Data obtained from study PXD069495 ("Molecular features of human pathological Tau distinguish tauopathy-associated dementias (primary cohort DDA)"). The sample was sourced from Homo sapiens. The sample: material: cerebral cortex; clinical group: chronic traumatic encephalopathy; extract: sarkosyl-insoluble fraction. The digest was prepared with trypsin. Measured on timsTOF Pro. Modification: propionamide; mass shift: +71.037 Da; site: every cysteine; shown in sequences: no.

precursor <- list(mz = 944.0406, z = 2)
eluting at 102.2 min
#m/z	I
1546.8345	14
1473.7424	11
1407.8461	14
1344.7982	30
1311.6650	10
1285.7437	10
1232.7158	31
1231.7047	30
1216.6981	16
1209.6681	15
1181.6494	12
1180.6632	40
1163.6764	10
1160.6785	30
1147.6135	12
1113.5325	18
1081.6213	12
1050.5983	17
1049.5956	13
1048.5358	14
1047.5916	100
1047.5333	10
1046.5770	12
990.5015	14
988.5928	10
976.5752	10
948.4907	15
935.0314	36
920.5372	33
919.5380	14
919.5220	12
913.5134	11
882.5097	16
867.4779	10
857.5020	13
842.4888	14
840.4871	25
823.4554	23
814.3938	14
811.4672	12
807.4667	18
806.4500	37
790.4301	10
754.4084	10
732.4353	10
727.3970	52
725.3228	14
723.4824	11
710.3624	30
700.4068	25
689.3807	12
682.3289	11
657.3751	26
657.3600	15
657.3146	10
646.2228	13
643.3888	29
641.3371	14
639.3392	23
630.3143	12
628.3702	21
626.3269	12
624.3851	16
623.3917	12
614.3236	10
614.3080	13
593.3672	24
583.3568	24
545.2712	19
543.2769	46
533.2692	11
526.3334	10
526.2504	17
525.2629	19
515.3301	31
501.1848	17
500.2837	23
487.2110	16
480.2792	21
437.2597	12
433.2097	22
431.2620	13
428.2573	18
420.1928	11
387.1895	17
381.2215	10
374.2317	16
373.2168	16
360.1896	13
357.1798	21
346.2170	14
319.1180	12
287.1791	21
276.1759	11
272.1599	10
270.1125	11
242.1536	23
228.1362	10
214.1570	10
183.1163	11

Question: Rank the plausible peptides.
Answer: QVLSDLAIQIYQQLVR
Conf.: near certain, 99%
Not ruled out: none

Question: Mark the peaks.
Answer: b2 = 228.1362, SDLA internal = 387.1895, y4 = 515.3301, b5-H2O = 525.2629, b5-NH3 = 526.2504, QIYQ internal = 533.2692, b5 = 543.2769, b6-NH3 = 639.3392, y5 = 643.3888, b7-NH3 = 710.3624, b7 = 727.3970, y6 = 806.4500, b8-NH3 = 823.4554, b8 = 840.4871, y7 = 919.5380, precursor-H2O^2 = 935.0314, y8 = 1047.5916, b10 = 1081.6213, y9 = 1160.6785, y10 = 1231.7047, y10 13C = 1232.7158, y11 = 1344.7982

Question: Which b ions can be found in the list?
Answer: b2, b5, b7, b8 and b10.

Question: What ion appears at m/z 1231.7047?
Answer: m/z 1231.7047 = y10; the last 10 residues (AIQIYQQLVR), charge 1+.